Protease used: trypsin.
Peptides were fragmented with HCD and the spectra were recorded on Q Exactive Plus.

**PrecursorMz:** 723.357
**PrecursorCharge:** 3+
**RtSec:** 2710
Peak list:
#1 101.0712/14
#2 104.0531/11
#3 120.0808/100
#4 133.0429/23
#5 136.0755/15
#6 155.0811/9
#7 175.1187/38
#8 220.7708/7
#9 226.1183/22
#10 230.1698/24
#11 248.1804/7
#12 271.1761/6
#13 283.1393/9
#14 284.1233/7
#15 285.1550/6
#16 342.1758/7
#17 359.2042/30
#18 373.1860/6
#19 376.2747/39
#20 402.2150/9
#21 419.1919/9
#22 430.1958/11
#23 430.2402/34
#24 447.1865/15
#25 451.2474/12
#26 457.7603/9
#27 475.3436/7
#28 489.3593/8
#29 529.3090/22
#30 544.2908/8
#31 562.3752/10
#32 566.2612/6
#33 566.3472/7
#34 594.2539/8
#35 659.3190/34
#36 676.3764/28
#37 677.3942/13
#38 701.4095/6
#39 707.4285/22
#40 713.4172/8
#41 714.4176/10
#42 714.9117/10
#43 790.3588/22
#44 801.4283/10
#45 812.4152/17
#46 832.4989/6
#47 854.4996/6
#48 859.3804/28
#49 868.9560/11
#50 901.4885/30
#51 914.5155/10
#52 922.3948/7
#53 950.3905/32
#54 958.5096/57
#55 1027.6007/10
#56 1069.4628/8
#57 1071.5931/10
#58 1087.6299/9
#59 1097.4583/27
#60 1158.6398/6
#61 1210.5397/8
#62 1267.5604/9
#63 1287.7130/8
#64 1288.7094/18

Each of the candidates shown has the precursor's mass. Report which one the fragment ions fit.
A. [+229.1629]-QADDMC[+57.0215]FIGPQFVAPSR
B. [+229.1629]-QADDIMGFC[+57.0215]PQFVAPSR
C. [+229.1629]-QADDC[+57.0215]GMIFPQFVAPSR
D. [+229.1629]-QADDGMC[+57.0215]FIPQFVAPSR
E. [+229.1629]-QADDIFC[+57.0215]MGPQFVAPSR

Best fit: A

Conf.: 99%
Peak labels:
- 101.0712: imm. Q
- 104.0531: imm. M
- 120.0808: imm. F
- 133.0429: imm. C(cam)
- 155.0811: internal GP
- 175.1187: y1
- 226.1183: internal PQ
- 230.1698: tag ion
- 283.1393: internal GPQ
- 342.1758: y3-NH3
- 359.2042: y3
- 373.1860: internal PQF
- 430.2402: y4
- 451.2474: y8^2
- 529.3090: y5
- 544.2908: b3
- 659.3190: b4
- 676.3764: y6
- 790.3588: b5
- 901.4885: y8
- 922.3948: a6
- 950.3905: b6
- 958.5096: y9
- 1069.4628: a7
- 1071.5931: y10
- 1097.4583: b7
- 1210.5397: b8
- 1267.5604: b9
Probably co-isolated: [+229.1629]-ETVQNILMLR (2+, m/z 723.42): b5 801.4283, b6 914.5155, b7 1027.6007, y9 1087.6299, b8 1158.6398